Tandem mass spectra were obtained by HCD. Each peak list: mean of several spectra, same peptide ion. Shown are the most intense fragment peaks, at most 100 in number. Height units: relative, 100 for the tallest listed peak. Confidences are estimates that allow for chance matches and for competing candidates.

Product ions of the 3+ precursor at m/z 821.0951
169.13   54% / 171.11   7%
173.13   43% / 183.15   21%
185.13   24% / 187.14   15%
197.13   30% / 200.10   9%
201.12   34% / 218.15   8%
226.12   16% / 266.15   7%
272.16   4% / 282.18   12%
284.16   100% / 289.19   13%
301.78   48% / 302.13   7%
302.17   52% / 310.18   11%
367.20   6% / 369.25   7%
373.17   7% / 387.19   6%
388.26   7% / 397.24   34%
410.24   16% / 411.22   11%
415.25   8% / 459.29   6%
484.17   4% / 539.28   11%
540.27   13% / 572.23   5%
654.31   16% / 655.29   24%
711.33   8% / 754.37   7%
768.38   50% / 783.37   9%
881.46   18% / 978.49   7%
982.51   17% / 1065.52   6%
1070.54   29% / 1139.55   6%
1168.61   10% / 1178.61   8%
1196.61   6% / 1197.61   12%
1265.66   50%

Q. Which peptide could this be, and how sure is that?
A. SLTIPIAQEDGAPVSTILDETYK [high, 99%]

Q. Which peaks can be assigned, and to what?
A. 310.18: y2, 411.22: y3, 540.27: y4, 655.29: y5, 768.38: y6, 881.46: y7, 982.51: y8, 1168.61: y10, 1265.66: y11, 201.12: b2, 302.17: b3, 415.25: b4, 1196.61: b12, 284.16: b3-H2O, 397.24: b4-H2O, 1178.61: b12-H2O, 173.13: a2, 169.13: internal PV-CO, 185.13: internal IA, 197.13: internal PV, 200.10: internal AQ, 226.12: internal GAP, 282.18: internal PIA, 410.24: internal PIAQ, 539.28: internal PIAQE, 654.31: internal PIAQED

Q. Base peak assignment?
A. The ion at m/z 284.16 is b3-H2O, corresponding to the first 3 residues (SLT), charge 1+ after loss of water.